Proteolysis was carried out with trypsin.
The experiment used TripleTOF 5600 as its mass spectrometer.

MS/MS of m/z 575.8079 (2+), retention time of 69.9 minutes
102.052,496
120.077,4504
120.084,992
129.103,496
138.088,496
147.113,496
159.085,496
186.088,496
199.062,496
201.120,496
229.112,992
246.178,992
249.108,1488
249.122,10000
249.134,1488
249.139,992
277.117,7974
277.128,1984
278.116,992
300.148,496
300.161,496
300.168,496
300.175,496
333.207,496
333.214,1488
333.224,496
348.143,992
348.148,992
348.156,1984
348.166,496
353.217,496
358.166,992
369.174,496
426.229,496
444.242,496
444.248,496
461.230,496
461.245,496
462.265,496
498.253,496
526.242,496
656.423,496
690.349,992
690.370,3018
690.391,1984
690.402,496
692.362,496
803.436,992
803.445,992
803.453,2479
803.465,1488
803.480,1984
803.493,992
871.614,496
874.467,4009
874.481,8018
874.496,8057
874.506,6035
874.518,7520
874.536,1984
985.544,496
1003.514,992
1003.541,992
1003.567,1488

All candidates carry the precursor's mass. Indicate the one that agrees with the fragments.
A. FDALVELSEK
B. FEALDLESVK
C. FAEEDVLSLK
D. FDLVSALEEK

FEALDLESVK, choice B.

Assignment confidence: 99%
Matched peaks:
129.103  y_1-H2O
147.113  y_1
246.178  y_2
249.122  a_2
277.117  b_2
333.214  y_3
348.156  b_3
444.248  y_4-H2O
461.245  b_4
462.265  y_4
690.370  y_6
803.453  y_7
874.481  y_8
1003.541  y_9